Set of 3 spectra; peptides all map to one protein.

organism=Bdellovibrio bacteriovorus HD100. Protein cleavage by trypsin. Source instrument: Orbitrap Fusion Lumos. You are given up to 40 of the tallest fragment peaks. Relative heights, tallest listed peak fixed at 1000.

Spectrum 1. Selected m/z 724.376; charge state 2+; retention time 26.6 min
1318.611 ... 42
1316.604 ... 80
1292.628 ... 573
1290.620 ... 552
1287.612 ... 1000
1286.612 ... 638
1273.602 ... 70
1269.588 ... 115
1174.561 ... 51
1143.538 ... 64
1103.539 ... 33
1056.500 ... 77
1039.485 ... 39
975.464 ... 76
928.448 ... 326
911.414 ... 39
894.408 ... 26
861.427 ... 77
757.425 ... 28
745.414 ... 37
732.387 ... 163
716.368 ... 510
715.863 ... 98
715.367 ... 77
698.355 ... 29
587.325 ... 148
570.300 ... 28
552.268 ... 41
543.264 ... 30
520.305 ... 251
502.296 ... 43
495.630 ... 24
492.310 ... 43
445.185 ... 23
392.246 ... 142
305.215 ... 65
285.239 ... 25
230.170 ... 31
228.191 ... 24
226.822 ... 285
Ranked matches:
* [TMTpro]-SQPDENQAVR (99%)
Peak identities:
716.368 y6
928.448 y8
520.305 b2
732.387 b4
587.325 y5
392.246 b1
715.863 p-NH3^2+
1056.500 y9
715.367 p-H2O^2+
861.427 b5
975.464 b6
305.215 tag ion
1174.561 b8
492.310 a2
502.296 b2-H2O
911.414 y8-NH3
1039.485 y9-NH3
1103.539 b7
698.355 y6-H2O
570.300 y5-NH3

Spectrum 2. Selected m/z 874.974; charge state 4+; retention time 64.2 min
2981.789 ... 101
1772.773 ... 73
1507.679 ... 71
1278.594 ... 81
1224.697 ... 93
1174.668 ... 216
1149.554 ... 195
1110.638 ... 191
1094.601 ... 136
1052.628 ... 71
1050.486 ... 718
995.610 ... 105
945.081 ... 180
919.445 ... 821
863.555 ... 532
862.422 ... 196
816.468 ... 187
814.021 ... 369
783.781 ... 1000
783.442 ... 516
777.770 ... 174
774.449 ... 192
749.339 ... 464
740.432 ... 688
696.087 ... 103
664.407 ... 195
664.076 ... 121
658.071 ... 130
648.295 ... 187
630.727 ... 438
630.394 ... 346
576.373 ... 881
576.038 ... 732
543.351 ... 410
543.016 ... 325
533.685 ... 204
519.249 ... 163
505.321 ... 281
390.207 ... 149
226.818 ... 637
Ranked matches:
* [TMTpro]-K[TMTpro]K[TMTpro]TENIVYTNDEVMGLTEESQR (99%)
Peak identities:
783.781 b12^3+ isotope
576.373 b7^3+ isotope
919.445 y8
576.038 b7^3+
1050.486 y9
740.432 b11^3+
863.555 b7^2+
783.442 b12^3+
749.339 y6
630.727 b8^3+ isotope
543.351 b6^3+ isotope
814.021 b6^2+
630.394 b8^3+
543.016 b6^3+
505.321 b5^3+
1174.668 b12^2+
862.422 y7
1149.554 y10
664.407 b9^3+ isotope
648.295 y5
816.468 b13^3+
945.081 b8^2+
519.249 y4
390.207 y3
664.076 b9^3+
995.610 b9^2+
1278.594 y11
1507.679 y13
1052.628 b10^2+

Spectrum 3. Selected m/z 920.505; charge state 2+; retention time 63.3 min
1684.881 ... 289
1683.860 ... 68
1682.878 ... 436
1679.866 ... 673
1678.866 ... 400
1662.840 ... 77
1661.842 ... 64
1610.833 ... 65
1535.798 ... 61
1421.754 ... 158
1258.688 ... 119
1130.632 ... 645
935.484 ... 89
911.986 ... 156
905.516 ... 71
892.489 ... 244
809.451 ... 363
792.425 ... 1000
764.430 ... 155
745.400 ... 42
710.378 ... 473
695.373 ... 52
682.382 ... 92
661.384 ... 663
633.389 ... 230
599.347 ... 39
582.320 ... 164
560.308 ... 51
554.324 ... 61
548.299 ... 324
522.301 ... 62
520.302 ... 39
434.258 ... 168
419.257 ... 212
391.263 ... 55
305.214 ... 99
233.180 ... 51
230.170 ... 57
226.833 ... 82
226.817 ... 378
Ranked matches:
* [TMTpro]-NYQPQIAAQALYR (99%)
Peak identities:
1130.632 y10
710.378 b3
419.257 b1
582.320 b2
1421.754 y12
911.986 p-NH3^2+
1258.688 y11
305.214 tag ion
682.382 a3
935.484 b5
905.516 y8
522.301 y4
554.324 a2
391.263 a1

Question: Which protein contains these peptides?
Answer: Uncharacterized protein (Bd3761, Q6MH04).

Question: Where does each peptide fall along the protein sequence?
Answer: SQPDENQAVR (22-31), NYQPQIAAQALYR (103-115), KKTENIVYTNDEVMGLTEESQR (311-332).

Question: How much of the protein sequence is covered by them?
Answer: Residue count: 45 covered of 370 total (12%).